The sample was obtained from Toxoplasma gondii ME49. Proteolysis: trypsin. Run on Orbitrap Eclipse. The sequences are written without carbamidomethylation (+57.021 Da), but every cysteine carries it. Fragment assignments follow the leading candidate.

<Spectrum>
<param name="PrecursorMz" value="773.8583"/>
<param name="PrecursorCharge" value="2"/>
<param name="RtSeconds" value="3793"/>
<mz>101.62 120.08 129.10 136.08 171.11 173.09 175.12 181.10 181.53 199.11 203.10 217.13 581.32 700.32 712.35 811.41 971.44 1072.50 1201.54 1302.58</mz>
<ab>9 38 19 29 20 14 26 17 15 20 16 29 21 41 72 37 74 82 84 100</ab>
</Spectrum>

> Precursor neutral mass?
The value is 1545.702 Da, the product of (m/z − 1.00728) and 2.

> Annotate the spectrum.
y1 at 175.12, y6 at 712.35, y7 at 811.41, y8 at 971.44, y9 at 1072.50, y10 at 1201.54, y11 at 1302.58, y12²⁺ at 700.32, a2 at 217.13, internal-PT-CO at 171.11, internal-PT-H2O at 181.10, internal-PT at 199.11, imm F at 120.08, imm Y at 136.08

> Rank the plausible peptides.
FPTETCVMYGSVR (confidence 99%)

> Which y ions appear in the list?
y1, y6, y7, y8, y9, y10, y11 and y12.

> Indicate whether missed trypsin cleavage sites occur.
None were missed.